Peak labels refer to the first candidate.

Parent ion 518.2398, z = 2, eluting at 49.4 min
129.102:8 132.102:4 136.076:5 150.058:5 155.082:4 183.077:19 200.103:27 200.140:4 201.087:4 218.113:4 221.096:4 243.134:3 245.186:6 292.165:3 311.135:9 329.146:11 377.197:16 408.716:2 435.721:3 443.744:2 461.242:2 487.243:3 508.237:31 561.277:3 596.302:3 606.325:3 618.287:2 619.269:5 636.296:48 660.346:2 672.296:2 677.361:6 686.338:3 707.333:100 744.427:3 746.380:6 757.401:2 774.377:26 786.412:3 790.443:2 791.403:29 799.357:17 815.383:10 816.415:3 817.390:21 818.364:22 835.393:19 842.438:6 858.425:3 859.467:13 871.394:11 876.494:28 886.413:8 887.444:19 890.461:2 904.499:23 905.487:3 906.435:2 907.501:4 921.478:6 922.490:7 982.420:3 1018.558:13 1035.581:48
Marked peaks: 150.058 -> y1+ +M | 221.096 -> y2+ +A | 377.197 -> y3+ +R | 508.237 -> y4+ +M | 636.296 -> y5+ +Q | 707.333 -> y6+ +A | 835.393 -> y7+ +Q | 906.435 -> y8+ +A | 201.087 -> b2+ +[Acetyl]-SA | 329.146 -> b3+ +Q | 815.383 -> b7+ | 886.413 -> b8+ +A | 619.269 -> y5-NH3+ | 818.364 -> y7-NH3+ | 183.077 -> b2-H2O+ | 311.135 -> b3-H2O+ | 858.425 -> a8+ | 200.103 -> internal AQ | 487.243 -> internal AQMR
ID: [Acetyl]-SAQAQMRAM [almost certain]
Modified residues: acetylation on the N-terminus | Chemical formula: C40H70N14O14S2 | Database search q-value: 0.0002 | Neutral mass: 1034.465 Da | Order not fixed by the main ion series: none
Likely co-fragmented peptide: KYKDAANLL [z=2] - 132.102 -> y1+ | 245.186 -> y2+ | 292.165 -> b2+ | 606.325 -> b5+ | 677.361 -> b6+ | 744.427 -> y7+ | 791.403 -> b7+

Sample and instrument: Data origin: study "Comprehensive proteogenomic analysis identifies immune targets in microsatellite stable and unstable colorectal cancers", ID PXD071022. The biological material was derived from Homo sapiens. The sample: material: primary tumor tissue (large intestine); clinical group: colorectal adenocarcinoma; extract: HLA class I peptides (W6/32 immunoprecipitation). The peptides were measured without protease digestion. Data acquired on Orbitrap Ascend.